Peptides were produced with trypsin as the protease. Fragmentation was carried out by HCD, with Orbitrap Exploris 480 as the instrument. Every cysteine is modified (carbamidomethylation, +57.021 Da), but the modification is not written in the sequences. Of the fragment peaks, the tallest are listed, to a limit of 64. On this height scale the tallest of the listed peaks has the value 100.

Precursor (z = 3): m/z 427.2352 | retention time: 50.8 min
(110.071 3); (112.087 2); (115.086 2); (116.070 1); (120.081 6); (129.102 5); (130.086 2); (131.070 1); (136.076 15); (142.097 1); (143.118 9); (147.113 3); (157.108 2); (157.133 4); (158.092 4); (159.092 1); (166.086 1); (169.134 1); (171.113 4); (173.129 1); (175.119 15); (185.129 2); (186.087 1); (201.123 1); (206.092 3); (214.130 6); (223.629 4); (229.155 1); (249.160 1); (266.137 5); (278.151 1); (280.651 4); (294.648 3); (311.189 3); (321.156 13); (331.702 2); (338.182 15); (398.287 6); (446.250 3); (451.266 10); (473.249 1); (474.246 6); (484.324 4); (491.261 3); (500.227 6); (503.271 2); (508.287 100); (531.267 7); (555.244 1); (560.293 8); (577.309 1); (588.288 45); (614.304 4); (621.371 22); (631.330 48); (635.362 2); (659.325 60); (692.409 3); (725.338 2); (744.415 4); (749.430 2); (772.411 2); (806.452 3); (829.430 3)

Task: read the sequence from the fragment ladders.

The precursor m/z of 427.2352 at charge 3+ translates to a neutral mass of 1278.684 Da.

Reading the y ions from the C-terminus, with water plus a proton (19.018) as the start:
y1 175.119: +156.101 = R
y2 338.182: +163.063 = Y
y3 451.266: +113.084 = L/I
y4 508.287: +57.021 = G
y5 621.371: +113.084 = L/I
y6 692.409: +71.038 = A
y7 749.430: +57.021 = G
y8 806.452: +57.022 = G
Beyond the last y ion, up to the whole peptide (MH+): 473.24 = a gap that this step does not resolve

b series, reading in from the N-terminus, initial value a proton (1.007):
b2 214.130: +213.123 = perhaps G + R, or N + V (order unknown)
b4 474.246: +260.116 = perhaps L/I + M(+15.99), or P + Y (order unknown)
b5 531.267: +57.021 = G
b6 588.288: +57.021 = G
b7 659.325: +71.037 = A
b8 772.411: +113.086 = L/I
b9 829.430: +57.019 = G
Last b ion to MH+ minus water: 432.25 = a gap that this step does not resolve

Together the steps give [213.123 Da][260.116 Da]GGALGLYR, with each open stretch written as its mass. Mass does not tell L from I, so L stands for either.

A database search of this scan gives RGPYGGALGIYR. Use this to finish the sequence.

RG weighs 213.123, for the gap of 213.123.
PY weighs 260.116, for the gap of 260.116.
The whole peptide comes to 1278.683 Da, against 1278.684 measured.

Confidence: 99%
Assigned peaks:
112.087,R-NH3 immonium
136.076,Y immonium
143.118,internal LG-CO
157.108,y1-H2O
157.133,internal AL-CO
158.092,y1-NH3
171.113,internal LG
175.119,y1
185.129,internal AL
186.087,internal GGA
214.130,b2
266.137,b5++
294.648,b6++
321.156,y2-NH3
338.182,y2
446.250,a4
451.266,y3
474.246,b4
491.261,y4-NH3
503.271,a5
508.287,y4
531.267,b5
560.293,a6
588.288,b6
621.371,y5
631.330,a7
659.325,b7
692.409,y6
744.415,a8
749.430,y7
772.411,b8
806.452,y8
829.430,b9